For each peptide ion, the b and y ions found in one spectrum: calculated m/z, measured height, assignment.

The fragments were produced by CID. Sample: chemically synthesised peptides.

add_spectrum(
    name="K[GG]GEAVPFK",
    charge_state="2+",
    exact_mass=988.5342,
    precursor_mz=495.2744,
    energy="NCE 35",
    mz=[147.113, 294.181, 300.167, 391.234, 429.209, 490.302, 561.340, 599.315, 690.382, 696.367, 747.404, 843.436],
    intensity=[20, 50, 50, 999, 80, 30, 90, 779, 90, 30, 70, 70],
    ion=["y1", "y2", "b2", "y3", "b3", "y4", "y5", "b5", "y6", "b6", "y7", "b7"]
)

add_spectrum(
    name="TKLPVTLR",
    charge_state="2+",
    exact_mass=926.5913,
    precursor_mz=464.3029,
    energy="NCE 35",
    mz=[230.150, 270.181, 343.234, 349.732, 389.251, 413.779, 585.372, 698.456],
    intensity=[330, 40, 360, 20, 10, 30, 999, 589],
    ion=["b2", "b5++", "b3", "y6++", "y3", "y7++", "y5", "y6"]
)

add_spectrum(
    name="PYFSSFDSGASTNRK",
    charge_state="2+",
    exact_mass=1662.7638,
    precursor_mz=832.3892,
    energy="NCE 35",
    mz=[261.123, 303.214, 367.201, 408.192, 410.717, 417.257, 468.231, 495.224, 518.305, 541.765, 582.256, 585.281, 605.337, 628.797, 676.374, 702.331, 729.324, 733.395, 759.336, 783.863, 820.427, 844.351, 931.383, 935.454, 988.405, 1059.442, 1082.522, 1146.474, 1169.555, 1247.521, 1256.587, 1361.564, 1403.655, 1517.666, 1566.718],
    intensity=[140, 20, 70, 170, 60, 80, 30, 110, 80, 50, 120, 90, 230, 160, 140, 629, 90, 350, 230, 310, 999, 370, 110, 460, 40, 70, 410, 50, 370, 20, 410, 20, 300, 30, 10],
    ion=["b2", "y2", "y7++", "b3", "y8++", "y3", "y9++", "b4", "y4", "y10++", "b5", "y11++", "y5", "y12++", "y6", "y13++", "b6", "y7", "b14++", "y14++", "y8", "b7", "b8", "y9", "b9", "b10", "y10", "b11", "y11", "b12", "y12", "b13", "y13", "b14", "y14"]
)

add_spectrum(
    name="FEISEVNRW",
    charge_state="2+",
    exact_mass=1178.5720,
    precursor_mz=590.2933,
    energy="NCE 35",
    mz=[205.097, 277.118, 361.198, 390.202, 452.238, 475.241, 477.234, 488.248, 516.759, 574.310, 606.277, 703.352, 705.345, 790.384, 819.388, 903.468, 975.489, 1032.511],
    intensity=[100, 839, 100, 260, 200, 519, 90, 130, 10, 509, 110, 260, 120, 999, 30, 899, 350, 30],
    ion=["y1", "b2", "y2", "b3", "y7++", "y3", "b4", "b8++", "y8++", "y4", "b5", "y5", "b6", "y6", "b7", "y7", "b8", "y8"]
)

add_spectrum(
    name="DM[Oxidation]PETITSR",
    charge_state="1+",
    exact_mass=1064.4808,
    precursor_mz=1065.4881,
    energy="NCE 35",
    mz=[577.330, 706.373, 803.426, 950.461],
    intensity=[159, 11, 79, 999],
    ion=["y5", "y6", "y7", "y8"]
)

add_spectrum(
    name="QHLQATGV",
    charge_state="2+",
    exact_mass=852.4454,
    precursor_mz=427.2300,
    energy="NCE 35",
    mz=[175.108, 266.125, 276.155, 340.180, 347.193, 368.690, 379.209, 475.251, 507.267, 578.305, 588.335, 679.352, 736.374],
    intensity=[539, 30, 300, 50, 360, 320, 100, 100, 390, 360, 50, 999, 579],
    ion=["y2", "b2", "y3", "b6++", "y4", "b7++", "b3", "y5", "b4", "b5", "y6", "b6", "b7"]
)

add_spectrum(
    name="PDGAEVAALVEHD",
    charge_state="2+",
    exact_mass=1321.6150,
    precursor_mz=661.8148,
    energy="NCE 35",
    mz=[213.087, 270.108, 271.104, 341.146, 342.172, 377.690, 400.146, 427.224, 470.188, 491.746, 499.215, 527.264, 555.775, 569.257, 595.296, 612.299, 613.288, 640.294, 683.336, 711.331, 754.373, 824.415, 853.441, 923.483, 982.484, 1052.526, 1053.521, 1110.543, 1225.570],
    intensity=[60, 70, 100, 120, 20, 20, 120, 50, 180, 20, 320, 50, 50, 779, 999, 360, 200, 380, 360, 130, 699, 210, 480, 110, 300, 110, 80, 210, 80],
    ion=["b2", "b3", "y2", "b4", "y6++", "y7++", "y3", "y8++", "b5", "y9++", "y4", "y10++", "y11++", "b6", "b12++", "y5", "y12++", "b7", "y6", "b8", "y7", "b9", "y8", "b10", "y9", "b11", "y10", "y11", "y12"]
)

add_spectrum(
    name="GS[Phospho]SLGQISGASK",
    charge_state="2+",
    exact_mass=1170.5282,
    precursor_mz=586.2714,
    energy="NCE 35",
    mz=[225.027, 234.145, 281.663, 305.182, 312.059, 362.203, 425.143, 430.745, 449.235, 474.261, 482.165, 557.761, 562.320, 610.223, 690.378, 723.307, 747.400, 810.339, 860.484, 867.361, 938.398, 947.516, 1025.430],
    intensity=[60, 200, 20, 50, 30, 310, 110, 20, 999, 110, 70, 350, 689, 90, 220, 130, 849, 20, 130, 10, 90, 40, 60],
    ion=["b2", "y2", "y6++", "y3", "b3", "y4", "b4", "y9++", "y5", "y10++", "b5", "y11++", "y6", "b6", "y7", "b7", "y8", "b8", "y9", "b9", "b10", "y10", "b11"]
)

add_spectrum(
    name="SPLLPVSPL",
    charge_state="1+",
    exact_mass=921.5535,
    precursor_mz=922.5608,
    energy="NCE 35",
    mz=[298.176, 316.187, 411.260, 508.313, 512.308, 607.381, 625.392, 694.413, 791.466, 835.529],
    intensity=[60, 130, 220, 30, 999, 270, 160, 889, 60, 10],
    ion=["b3", "y3", "b4", "b5", "y5", "b6", "y6", "b7", "b8", "y8"]
)

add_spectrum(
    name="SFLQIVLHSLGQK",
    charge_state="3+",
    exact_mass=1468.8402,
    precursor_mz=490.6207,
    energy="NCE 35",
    mz=[235.108, 332.193, 335.188, 348.192, 391.730, 441.264, 445.277, 469.777, 476.250, 497.806, 532.309, 561.835, 569.835, 618.377, 691.911, 782.452],
    intensity=[140, 30, 20, 40, 30, 50, 60, 30, 40, 30, 10, 210, 20, 999, 20, 10],
    ion=["b2", "y3", "y6++", "b3", "y7++", "y8++", "y4", "b8++", "b4", "y9++", "y5", "y10++", "b10++", "y11++", "y12++", "y7"]
)